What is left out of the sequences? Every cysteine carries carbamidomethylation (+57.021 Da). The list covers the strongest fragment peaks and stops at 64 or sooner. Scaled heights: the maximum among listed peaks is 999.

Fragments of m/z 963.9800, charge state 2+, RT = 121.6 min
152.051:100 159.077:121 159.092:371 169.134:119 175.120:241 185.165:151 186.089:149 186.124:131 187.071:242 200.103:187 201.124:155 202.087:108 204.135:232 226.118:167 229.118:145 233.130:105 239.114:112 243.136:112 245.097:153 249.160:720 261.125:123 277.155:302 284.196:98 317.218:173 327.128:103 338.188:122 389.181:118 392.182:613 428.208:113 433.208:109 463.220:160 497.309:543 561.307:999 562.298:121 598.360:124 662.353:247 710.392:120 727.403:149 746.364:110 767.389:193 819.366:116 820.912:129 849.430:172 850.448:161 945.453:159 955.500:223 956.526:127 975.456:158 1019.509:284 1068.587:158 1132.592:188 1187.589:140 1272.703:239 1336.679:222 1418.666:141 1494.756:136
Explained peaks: [(204.135, "y2 +GK"), (317.218, "y3 +L"), (561.307, "y5 +PM(ox)"), (662.353, "y6 +T"), (1019.509, "y9 +DIE"), (1132.592, "y10 +I"), (1336.679, "y12 +GF"), (277.155, "b2 +YL"), (392.182, "b3 +D"), (463.220, "b4 +A"), (186.124, "y2-18"), (497.309, "y5-64"), (598.360, "y6-64"), (727.403, "y7-64"), (1068.587, "y10-64"), (249.160, "a2"), (433.208, "internal GFID")]
Leading candidate: YLDAQGFIDIETPM(ox)LGK (confidence 0.99)
Modified residues: oxidation on M14
Chemical formula: C87H135N19O28S
Calculated monoisotopic mass: 1925.9445 Da
Share of listed intensity explained: 48%
Backbone bonds with an ion: 10 of 16
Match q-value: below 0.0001
Protein's organism: Cupriavidus metallidurans
Observed mass: 1925.945 Da
Stretches of unproven order: Y1-L2, G6-F7, D9-E11, P13-M14, G16-K17

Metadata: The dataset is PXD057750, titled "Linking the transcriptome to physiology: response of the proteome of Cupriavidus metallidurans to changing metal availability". Source organism: Cupriavidus metallidurans CH34. Sample details: medium: Tris-buffered mineral salt medium with sodium gluconate. The enzyme used for digestion was trypsin. Run on Orbitrap Exploris 480, fragmented with HCD.